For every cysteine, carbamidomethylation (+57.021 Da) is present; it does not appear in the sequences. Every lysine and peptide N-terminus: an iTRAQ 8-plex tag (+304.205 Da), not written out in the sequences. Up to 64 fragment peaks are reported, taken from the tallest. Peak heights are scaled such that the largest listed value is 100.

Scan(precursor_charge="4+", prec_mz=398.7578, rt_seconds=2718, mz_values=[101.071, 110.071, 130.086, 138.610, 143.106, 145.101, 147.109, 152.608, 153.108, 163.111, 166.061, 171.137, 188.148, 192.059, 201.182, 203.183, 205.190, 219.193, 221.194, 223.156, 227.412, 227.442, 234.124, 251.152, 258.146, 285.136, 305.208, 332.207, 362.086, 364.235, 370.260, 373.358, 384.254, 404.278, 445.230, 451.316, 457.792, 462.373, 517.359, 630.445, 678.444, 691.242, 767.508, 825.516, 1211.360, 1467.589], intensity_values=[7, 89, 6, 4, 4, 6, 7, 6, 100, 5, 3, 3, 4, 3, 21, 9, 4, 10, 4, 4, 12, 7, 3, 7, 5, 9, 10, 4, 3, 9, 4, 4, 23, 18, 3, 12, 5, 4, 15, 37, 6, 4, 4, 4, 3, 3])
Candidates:
1) VLLHFVQK [very high, 99%]
Mods: only the fixed ones
Theoretical neutral mass: 1591.0071 Da
Error: -3.1 ppm
Intensity explained: 46%
Bonds covered: 6 of 7
Protein match: Peroxiredoxin like 2B (PRXL2B, A0A8C2SBY0)
Organism: Capra hircus
Neutral mass: 1591.002 Da
Order not shown by the fragments: V6-Q7
Fragment matches: 110.071 immonium H, 630.445 b3, 384.254 b4^2, 404.278 b1, 517.359 b2, 451.316 y1, 305.208 whole tag, 364.235 internal LLH, 101.071 immonium Q, 678.444 y3, 457.792 b5^2, 767.508 b4, 825.516 y4

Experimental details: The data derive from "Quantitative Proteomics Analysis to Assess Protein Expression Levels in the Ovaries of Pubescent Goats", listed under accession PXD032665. Source organism: Capra hircus. Experimental condition: strain: Anhui white goat; material: ovary; itraq mix: prepubertal and pubertal ovaries. Cleaved with trypsin. The mass spectrometer was Q Exactive HF.